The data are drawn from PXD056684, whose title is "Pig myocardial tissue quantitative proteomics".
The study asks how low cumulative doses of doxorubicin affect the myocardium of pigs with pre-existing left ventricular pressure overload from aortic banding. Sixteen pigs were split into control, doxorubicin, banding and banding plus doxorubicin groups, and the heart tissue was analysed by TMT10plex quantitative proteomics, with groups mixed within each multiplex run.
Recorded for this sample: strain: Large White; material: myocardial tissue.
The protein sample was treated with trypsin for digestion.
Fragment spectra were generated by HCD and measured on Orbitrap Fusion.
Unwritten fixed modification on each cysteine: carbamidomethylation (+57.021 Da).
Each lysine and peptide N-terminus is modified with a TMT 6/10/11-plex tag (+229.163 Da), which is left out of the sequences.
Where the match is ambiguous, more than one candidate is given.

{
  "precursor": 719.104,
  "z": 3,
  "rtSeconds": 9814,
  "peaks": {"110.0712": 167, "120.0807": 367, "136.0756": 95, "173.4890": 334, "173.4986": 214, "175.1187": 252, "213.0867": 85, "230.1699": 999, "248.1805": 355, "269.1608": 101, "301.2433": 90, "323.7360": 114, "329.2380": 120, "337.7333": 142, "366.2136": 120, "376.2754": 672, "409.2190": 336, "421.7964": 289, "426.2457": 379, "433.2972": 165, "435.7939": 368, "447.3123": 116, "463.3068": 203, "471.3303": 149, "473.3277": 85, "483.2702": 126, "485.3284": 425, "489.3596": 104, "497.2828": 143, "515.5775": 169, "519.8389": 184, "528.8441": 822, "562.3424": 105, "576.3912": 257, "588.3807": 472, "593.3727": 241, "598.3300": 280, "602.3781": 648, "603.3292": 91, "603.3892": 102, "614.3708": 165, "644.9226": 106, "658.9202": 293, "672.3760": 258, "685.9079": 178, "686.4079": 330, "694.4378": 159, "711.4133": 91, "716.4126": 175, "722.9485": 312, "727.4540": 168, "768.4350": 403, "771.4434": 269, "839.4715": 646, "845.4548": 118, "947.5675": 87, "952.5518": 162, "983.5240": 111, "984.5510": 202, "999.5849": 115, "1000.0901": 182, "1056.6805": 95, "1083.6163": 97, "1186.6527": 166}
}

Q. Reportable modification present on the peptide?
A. Modifications to report: none.

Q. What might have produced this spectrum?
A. SKPVVSFIAGLTAPPGR
Match confidence: almost certain

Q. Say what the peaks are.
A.
y1 +R: 175.1187
y4 +PPG: 426.2457
y5 +A: 497.2828
y6 +T: 598.3300
y7 +L: 711.4133
y8 +G: 768.4350
y9 +A: 839.4715
y10 +I: 952.5518
y12 +SF: 1186.6527
b2++ +SK: 337.7333
b4++ +PV: 435.7939
b5++ +V: 485.3284
b6 +S: 1056.6805
b6++: 528.8441
b7++ +F: 602.3781
b8++ +I: 658.9202
b9++ +A: 694.4378
b10++ +G: 722.9485
y4-NH3: 409.2190
b6-H2O++: 519.8389
b7-H2O++: 593.3727
imm. F: 120.0807
whole tag: 230.1699

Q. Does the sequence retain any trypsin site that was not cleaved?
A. Missed cleavages: none.

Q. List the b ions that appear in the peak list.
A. b2, b4, b5, b6, b7, b8, b9 and b10.